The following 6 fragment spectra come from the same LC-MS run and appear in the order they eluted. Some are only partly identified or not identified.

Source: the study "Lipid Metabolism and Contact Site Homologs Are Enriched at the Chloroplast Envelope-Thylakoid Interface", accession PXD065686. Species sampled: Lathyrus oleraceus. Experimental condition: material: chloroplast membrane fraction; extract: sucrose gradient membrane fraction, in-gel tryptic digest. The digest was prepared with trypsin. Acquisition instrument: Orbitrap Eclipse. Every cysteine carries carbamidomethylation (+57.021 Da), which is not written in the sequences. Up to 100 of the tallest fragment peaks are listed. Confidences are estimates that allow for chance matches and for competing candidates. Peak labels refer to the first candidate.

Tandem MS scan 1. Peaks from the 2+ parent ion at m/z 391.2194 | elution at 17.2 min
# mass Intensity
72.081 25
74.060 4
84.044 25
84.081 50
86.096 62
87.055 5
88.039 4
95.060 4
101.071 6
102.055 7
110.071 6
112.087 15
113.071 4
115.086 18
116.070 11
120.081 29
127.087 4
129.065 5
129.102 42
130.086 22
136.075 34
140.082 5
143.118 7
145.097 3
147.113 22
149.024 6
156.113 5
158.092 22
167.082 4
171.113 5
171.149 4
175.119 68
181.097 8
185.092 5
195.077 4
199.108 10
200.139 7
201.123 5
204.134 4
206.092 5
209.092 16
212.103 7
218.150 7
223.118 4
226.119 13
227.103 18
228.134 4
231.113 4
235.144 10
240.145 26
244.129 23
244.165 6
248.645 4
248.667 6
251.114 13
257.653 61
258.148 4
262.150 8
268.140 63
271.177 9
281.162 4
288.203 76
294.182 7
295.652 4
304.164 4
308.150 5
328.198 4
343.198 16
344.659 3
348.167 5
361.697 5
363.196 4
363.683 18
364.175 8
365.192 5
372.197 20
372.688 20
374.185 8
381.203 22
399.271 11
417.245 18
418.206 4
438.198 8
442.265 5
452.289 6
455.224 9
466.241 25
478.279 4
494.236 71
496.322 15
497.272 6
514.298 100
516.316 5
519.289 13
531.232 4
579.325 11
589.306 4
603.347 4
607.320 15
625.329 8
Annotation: [(72.081, "immonium V"), (84.044, "immonium E-H2O"), (86.096, "immonium L/I"), (101.071, "a2"), (102.055, "immonium E"), (110.071, "immonium H"), (112.087, "immonium R-NH3"), (129.065, "b2"), (158.092, "y1-NH3"), (175.119, "y1"), (200.139, "a3"), (228.134, "b3"), (271.177, "y2-NH3"), (288.203, "y2"), (304.164, "b6^2"), (365.192, "b4"), (417.245, "y3"), (466.241, "a5"), (494.236, "b5"), (579.325, "a6"), (589.306, "b6-H2O"), (607.320, "b6")]
Leading candidate: GAVHEIR
Confidence in the match: 80%
Other possibilities: something unlisted, 20%

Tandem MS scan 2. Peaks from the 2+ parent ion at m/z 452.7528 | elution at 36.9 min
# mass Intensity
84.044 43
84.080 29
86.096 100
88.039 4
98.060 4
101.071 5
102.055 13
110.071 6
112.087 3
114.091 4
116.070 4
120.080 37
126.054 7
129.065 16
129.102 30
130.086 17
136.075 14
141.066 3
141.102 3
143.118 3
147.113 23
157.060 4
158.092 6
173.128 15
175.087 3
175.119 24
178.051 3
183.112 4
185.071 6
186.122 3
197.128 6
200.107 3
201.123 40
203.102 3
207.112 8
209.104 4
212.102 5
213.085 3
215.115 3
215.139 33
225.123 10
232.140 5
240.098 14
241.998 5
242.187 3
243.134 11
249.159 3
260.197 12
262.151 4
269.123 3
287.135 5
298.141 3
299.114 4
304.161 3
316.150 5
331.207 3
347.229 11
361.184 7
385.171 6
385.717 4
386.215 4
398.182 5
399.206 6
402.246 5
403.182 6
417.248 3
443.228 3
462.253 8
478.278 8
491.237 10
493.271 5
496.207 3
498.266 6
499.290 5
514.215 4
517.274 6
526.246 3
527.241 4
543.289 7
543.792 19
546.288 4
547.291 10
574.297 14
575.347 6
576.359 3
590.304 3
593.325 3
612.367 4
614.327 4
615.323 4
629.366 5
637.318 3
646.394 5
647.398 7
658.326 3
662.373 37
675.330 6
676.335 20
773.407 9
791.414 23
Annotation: [(84.044, "immonium E-H2O"), (84.080, "immonium K-NH3"), (86.096, "immonium L/I"), (88.039, "immonium D"), (102.055, "immonium E"), (129.102, "y1-H2O"), (130.086, "y1-NH3"), (147.113, "y1"), (215.139, "a2"), (225.123, "b2-H2O"), (242.187, "y2-H2O"), (243.134, "b2"), (260.197, "y2"), (298.141, "int(SID-H2O)"), (316.150, "int(SID)"), (347.229, "y3"), (403.182, "int(SIDS)"), (462.253, "y4"), (662.373, "y6"), (773.407, "y7-H2O"), (791.414, "y7")]
Leading candidate: IESIDSLK
Confidence in the match: 99%
Other possibilities: none found

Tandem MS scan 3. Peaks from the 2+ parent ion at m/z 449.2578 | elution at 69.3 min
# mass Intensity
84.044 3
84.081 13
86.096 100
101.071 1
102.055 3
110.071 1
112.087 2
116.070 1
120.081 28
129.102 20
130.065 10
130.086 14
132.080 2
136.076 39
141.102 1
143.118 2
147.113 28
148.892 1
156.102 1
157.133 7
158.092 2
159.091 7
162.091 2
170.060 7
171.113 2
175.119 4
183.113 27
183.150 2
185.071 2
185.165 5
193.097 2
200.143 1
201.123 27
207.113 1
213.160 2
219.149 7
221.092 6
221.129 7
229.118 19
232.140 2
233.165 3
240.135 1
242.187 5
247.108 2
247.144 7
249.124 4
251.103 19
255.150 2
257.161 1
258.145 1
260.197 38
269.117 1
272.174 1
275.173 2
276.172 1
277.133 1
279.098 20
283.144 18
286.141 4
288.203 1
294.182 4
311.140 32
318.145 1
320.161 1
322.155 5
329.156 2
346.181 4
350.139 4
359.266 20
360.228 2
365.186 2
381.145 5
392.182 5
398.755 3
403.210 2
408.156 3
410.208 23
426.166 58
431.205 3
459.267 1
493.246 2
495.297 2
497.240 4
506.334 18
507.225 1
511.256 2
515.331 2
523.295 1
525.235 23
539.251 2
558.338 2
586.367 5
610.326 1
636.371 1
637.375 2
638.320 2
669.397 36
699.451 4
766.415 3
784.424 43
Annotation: [(84.081, "immonium K-NH3"), (86.096, "immonium L/I"), (120.081, "immonium F"), (129.102, "y1-H2O"), (130.086, "y1-NH3"), (136.076, "immonium Y"), (147.113, "y1"), (185.165, "int(VI-CO)"), (201.123, "a2"), (213.160, "int(VI)"), (219.149, "int(FV-CO)"), (229.118, "b2"), (242.187, "y2-H2O"), (247.144, "int(FV)"), (251.103, "int(DY-CO)"), (260.197, "y2"), (279.098, "int(DY)"), (283.144, "int(YF-CO)"), (311.140, "int(YF)"), (359.266, "y3"), (360.228, "int(FVI)"), (392.182, "b3"), (410.208, "int(YFV)"), (426.166, "int(DYF)"), (506.334, "y4"), (511.256, "a4"), (523.295, "int(YFVI)"), (525.235, "int(DYFV)"), (539.251, "b4"), (610.326, "a5"), (638.320, "b5"), (669.397, "y5"), (766.415, "y6-H2O"), (784.424, "y6")]
Leading candidate: LDYFVIK
Confidence in the match: 99%
Other possibilities: none found

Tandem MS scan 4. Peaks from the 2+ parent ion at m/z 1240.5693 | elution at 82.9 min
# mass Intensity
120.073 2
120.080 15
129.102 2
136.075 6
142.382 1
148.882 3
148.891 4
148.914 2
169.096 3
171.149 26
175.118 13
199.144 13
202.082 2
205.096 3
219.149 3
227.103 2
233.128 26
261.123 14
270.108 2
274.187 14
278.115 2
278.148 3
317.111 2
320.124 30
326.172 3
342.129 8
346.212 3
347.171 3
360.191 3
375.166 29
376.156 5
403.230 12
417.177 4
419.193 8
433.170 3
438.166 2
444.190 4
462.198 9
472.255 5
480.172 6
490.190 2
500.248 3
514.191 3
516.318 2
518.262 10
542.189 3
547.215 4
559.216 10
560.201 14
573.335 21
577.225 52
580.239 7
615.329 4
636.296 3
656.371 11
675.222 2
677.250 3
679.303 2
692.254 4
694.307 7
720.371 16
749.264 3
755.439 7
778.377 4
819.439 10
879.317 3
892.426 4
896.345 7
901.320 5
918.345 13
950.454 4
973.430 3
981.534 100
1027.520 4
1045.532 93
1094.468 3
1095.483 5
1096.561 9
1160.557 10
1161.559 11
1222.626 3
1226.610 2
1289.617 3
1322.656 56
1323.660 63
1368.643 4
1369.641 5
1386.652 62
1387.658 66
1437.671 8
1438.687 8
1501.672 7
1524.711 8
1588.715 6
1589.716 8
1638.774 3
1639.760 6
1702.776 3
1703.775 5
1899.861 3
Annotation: [(120.080, "immonium F"), (136.075, "immonium Y"), (171.149, "a2"), (175.118, "y1"), (199.144, "b2"), (270.108, "int(GDP)"), (274.187, "y2"), (317.111, "int(NSD)"), (320.124, "int(FGD)"), (326.172, "int(PEV)"), (342.129, "int(DPE)"), (346.212, "b3"), (375.166, "int(PYN)"), (376.156, "int(EVM(+15.99))"), (403.230, "b4"), (417.177, "int(FGDP)"), (419.193, "int(VFGD)"), (433.170, "int(GDPY)"), (462.198, "int(PYNS)"), (480.172, "int(YNSD)"), (490.190, "int(DPYN)"), (500.248, "b5-H2O"), (516.318, "y4"), (518.262, "b5"), (573.335, "y5"), (577.225, "int(PYNSD)"), (636.296, "y11-H2O^2"), (656.371, "y6-CH4SO"), (720.371, "y6"), (755.439, "y7-CH4SO"), (778.377, "b7"), (819.439, "y7"), (892.426, "b8"), (973.430, "y17-NH3^2"), (981.534, "y9-CH4SO"), (1027.520, "y9-H2O"), (1045.532, "y9"), (1094.468, "b10"), (1096.561, "y10-CH4SO"), (1160.557, "y10"), (1161.559, "y10 M+1"), (1289.617, "y11"), (1322.656, "y12-CH4SO"), (1323.660, "y12-CH4SO M+1"), (1368.643, "y12-H2O"), (1369.641, "y12-NH3"), (1386.652, "y12"), (1387.658, "y12 M+1"), (1501.672, "y13"), (1524.711, "y14-CH4SO"), (1588.715, "y14"), (1589.716, "y14 M+1"), (1702.776, "y15"), (1703.775, "y15 M+1")]
Leading candidate: VVFGDPYNSDPEDPEVM(+15.99)GIEVR
Confidence in the match: 99%
Other possibilities: none found

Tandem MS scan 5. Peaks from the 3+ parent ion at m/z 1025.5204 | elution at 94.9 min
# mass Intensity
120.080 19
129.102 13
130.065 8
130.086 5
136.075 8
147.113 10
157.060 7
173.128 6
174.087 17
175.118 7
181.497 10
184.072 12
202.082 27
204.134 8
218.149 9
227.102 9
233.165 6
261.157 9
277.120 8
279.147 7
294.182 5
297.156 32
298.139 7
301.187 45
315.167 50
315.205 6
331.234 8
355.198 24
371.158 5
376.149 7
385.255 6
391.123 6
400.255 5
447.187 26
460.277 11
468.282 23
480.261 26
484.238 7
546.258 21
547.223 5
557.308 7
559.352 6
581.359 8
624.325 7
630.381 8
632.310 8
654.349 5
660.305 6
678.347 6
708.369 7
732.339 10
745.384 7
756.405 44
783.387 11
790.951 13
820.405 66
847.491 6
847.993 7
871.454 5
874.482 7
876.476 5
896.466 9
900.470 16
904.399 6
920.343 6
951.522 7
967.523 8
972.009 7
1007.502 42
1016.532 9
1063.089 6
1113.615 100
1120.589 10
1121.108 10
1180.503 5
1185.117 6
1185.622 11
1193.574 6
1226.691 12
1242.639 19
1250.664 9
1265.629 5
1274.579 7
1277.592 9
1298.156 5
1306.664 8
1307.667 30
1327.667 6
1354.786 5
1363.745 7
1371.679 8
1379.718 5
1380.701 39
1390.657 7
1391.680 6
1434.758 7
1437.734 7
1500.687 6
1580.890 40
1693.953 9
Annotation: [(120.080, "immonium F"), (129.102, "y1-H2O"), (130.086, "y1-NH3"), (147.113, "y1"), (174.087, "a2"), (184.072, "b2-H2O"), (202.082, "b2"), (218.149, "y2"), (297.156, "b3-H2O"), (298.139, "b3-NH3"), (315.167, "b3"), (331.234, "y3"), (355.198, "int(PEK)"), (371.158, "int(PGSE)"), (460.277, "y4"), (468.282, "int(LPEK)"), (484.238, "int(PGSEI)"), (557.308, "y11^2"), (559.352, "y5"), (630.381, "y6"), (790.951, "y15^2"), (847.491, "y16^2"), (847.993, "y16^2 M+1"), (1063.089, "y21^2"), (1113.615, "y11"), (1120.589, "y22^2"), (1185.117, "y23^2"), (1185.622, "y23^2 M+1"), (1226.691, "y12"), (1242.639, "y24^2"), (1298.156, "y25-H2O^2"), (1354.786, "y13"), (1371.679, "y26-H2O^2"), (1380.701, "y26^2"), (1580.890, "y15"), (1693.953, "y16")]
Leading candidate: NSIFEDEDSSSAVLPEKIPGSEIAVEIAK
Confidence in the match: 99%
Other possibilities: none found

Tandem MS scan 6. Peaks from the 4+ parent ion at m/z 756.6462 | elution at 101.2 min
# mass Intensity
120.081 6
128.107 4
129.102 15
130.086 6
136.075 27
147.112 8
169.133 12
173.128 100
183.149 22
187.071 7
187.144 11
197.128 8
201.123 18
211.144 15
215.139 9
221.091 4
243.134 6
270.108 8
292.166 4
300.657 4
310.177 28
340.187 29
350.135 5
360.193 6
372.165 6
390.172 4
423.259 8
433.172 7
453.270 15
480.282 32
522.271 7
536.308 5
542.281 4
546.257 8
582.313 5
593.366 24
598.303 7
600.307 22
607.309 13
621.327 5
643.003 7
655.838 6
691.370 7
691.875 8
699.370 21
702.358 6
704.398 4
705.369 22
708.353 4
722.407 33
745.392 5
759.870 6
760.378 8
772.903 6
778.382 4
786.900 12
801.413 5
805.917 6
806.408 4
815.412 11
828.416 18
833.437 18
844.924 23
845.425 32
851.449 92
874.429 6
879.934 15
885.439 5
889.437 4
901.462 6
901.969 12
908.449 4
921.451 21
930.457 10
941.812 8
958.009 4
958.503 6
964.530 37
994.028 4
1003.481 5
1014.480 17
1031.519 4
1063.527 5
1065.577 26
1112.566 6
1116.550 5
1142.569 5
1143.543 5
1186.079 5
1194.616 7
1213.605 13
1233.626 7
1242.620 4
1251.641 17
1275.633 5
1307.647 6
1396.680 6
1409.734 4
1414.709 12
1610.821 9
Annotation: [(129.102, "y1-H2O"), (130.086, "y1-NH3"), (136.075, "immonium Y"), (147.112, "y1"), (169.133, "int(VP-CO)"), (173.128, "a2"), (183.149, "int(PL-CO)"), (187.071, "int(EG)"), (187.144, "int(TL-CO)"), (197.128, "int(VP)"), (201.123, "b2"), (211.144, "int(PL)"), (215.139, "int(TL)"), (221.091, "int(YG)"), (243.134, "int(LE)"), (292.166, "y2-H2O"), (310.177, "y2"), (340.187, "int(PLE)"), (350.135, "int(YGE)"), (360.193, "int(IM(+15.99)V)"), (423.259, "y3"), (433.172, "int(M(+15.99)VEG)"), (453.270, "int(PLEI)"), (480.282, "y4"), (546.257, "int(PVYGE)"), (593.366, "y5"), (600.307, "int(PLEIM(+15.99))"), (699.370, "int(PLEIM(+15.99)V)"), (704.398, "y6-H2O"), (705.369, "y6-NH3"), (722.407, "y6"), (805.917, "y14^2"), (833.437, "y7-H2O"), (851.449, "y7"), (941.812, "y25^3"), (964.530, "y8"), (1065.577, "y9"), (1112.566, "y20^2"), (1142.569, "b21-H2O^2"), (1186.079, "y21^2"), (1194.616, "y10"), (1233.626, "y11-H2O"), (1242.620, "y22^2"), (1251.641, "y11"), (1396.680, "b13-NH3"), (1414.709, "y12"), (1610.821, "y14")]
Leading candidate: TVPLEIM(+15.99)VEGEKAPVYGETLEELGLYK
Confidence in the match: 99%
Other possibilities: none found